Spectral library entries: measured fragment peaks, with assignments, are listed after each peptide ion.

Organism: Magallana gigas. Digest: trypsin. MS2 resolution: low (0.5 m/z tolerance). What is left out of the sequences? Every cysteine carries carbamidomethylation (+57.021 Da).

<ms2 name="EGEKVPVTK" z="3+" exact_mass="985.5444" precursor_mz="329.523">
<peakList>
<p mz="129.2" intensity="1.56"/>
<p mz="175.2" intensity="2.01"/>
<p mz="185.2" intensity="1.31"/>
<p mz="193.7" intensity="1.24"/>
<p mz="213.4" intensity="1.41"/>
<p mz="222.8" intensity="100.00" label="y4++ or b4++"/>
<p mz="240.3" intensity="1.07"/>
<p mz="248.3" intensity="4.59" label="y2"/>
<p mz="249.3" intensity="42.29"/>
<p mz="253.2" intensity="1.26"/>
<p mz="263.3" intensity="28.42" label="b5-H2O++ or y5-H2O++"/>
<p mz="264.9" intensity="3.05"/>
<p mz="272.4" intensity="2.59"/>
<p mz="274.3" intensity="1.11"/>
<p mz="279.4" intensity="4.38"/>
<p mz="280.3" intensity="1.35"/>
<p mz="291.7" intensity="1.01"/>
<p mz="298.0" intensity="2.20"/>
<p mz="301.3" intensity="2.28"/>
<p mz="303.4" intensity="1.58"/>
<p mz="306.3" intensity="1.23"/>
<p mz="311.6" intensity="9.47"/>
<p mz="312.3" intensity="4.74"/>
<p mz="313.5" intensity="1.15"/>
<p mz="314.6" intensity="2.20"/>
<p mz="315.5" intensity="1.12"/>
<p mz="316.2" intensity="1.45"/>
<p mz="317.8" intensity="13.51"/>
<p mz="319.9" intensity="2.59"/>
<p mz="320.8" intensity="20.73" label="b6++"/>
<p mz="321.9" intensity="1.77"/>
<p mz="323.2" intensity="1.84"/>
<p mz="336.2" intensity="3.11" label="y6++"/>
<p mz="336.9" intensity="1.08"/>
<p mz="347.3" intensity="10.87" label="y3"/>
<p mz="348.3" intensity="1.71"/>
<p mz="359.4" intensity="1.01"/>
<p mz="361.4" intensity="2.98"/>
<p mz="372.5" intensity="2.38"/>
<p mz="383.3" intensity="1.75"/>
<p mz="386.4" intensity="1.59"/>
<p mz="396.8" intensity="9.78"/>
<p mz="400.9" intensity="1.25"/>
<p mz="401.9" intensity="1.02"/>
<p mz="408.1" intensity="2.24"/>
<p mz="409.1" intensity="5.00"/>
<p mz="426.2" intensity="24.99" label="b4-H2O or y4-H2O"/>
<p mz="427.2" intensity="5.29"/>
<p mz="444.3" intensity="62.99" label="y4 or b4"/>
<p mz="445.3" intensity="12.43"/>
<p mz="448.3" intensity="1.43"/>
<p mz="456.3" intensity="1.47"/>
<p mz="458.5" intensity="1.01"/>
<p mz="460.3" intensity="2.57"/>
<p mz="465.4" intensity="2.17"/>
<p mz="474.2" intensity="1.68"/>
<p mz="507.2" intensity="2.22"/>
<p mz="525.2" intensity="50.88"/>
<p mz="526.2" intensity="10.50"/>
<p mz="543.2" intensity="1.44"/>
<p mz="545.2" intensity="1.32"/>
<p mz="557.2" intensity="2.61"/>
<p mz="558.2" intensity="1.45"/>
<p mz="622.3" intensity="1.11"/>
</peakList>
</ms2>
Estimated confidence: firm, 99%